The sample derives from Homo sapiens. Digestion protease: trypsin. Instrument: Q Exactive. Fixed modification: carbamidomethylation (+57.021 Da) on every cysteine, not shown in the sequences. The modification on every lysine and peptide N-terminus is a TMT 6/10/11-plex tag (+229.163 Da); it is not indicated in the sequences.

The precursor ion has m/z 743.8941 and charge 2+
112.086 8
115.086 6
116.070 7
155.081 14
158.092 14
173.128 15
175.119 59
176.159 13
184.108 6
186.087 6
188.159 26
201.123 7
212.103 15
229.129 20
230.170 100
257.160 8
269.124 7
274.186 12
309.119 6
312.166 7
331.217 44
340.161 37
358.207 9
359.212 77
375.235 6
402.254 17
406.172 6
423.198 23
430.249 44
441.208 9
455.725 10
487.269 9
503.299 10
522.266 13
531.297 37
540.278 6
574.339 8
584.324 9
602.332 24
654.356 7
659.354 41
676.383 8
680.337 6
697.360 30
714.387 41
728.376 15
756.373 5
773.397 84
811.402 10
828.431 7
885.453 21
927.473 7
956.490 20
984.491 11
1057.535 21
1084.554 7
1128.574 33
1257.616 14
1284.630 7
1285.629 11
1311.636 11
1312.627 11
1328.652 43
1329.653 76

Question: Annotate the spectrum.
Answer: y1 at 175.119, y2 at 274.186, y3 at 375.235, y7 at 714.387, y8 at 828.431, y9 at 885.453, y10 at 956.490, y11 at 1057.535, y12 at 1128.574, b1 at 359.212, b2 at 430.249, b3 at 531.297, b4 at 602.332, b5 at 659.354, b6 at 773.397, b8 at 927.473, b9 at 984.491, y1-NH3 at 158.092, y2-NH3 at 257.160, y3-NH3 at 358.207, y7-NH3 at 697.360, y8-NH3 at 811.402, b4-H2O at 584.324, b6-NH3 at 756.373, a1 at 331.217, a2 at 402.254, a4 at 574.339, internal PG at 155.081, internal TV-CO at 173.128, internal NP-CO at 184.108, internal GQ at 186.087, internal TV at 201.123, internal NP at 212.103, internal GNP at 269.124, internal AGNP at 340.161, internal PGGQT at 441.208, internal PGGQTV at 540.278, imm. R-NH3 at 112.086, intact tag at 230.170

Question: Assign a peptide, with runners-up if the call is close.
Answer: EATAGNPGGQTVR
Probability: 0.99
Other candidates: nothing close

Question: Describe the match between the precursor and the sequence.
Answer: Against the calculated m/z of 743.8942, the error is -0.1 ppm.

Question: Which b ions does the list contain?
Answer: b1, b2, b3, b4, b5, b6, b8 and b9.

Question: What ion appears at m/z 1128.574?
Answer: The ion at m/z 1128.574 is y12, corresponding to the last 12 residues (ATAGNPGGQTVR), charge 1+.

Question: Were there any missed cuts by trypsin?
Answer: None.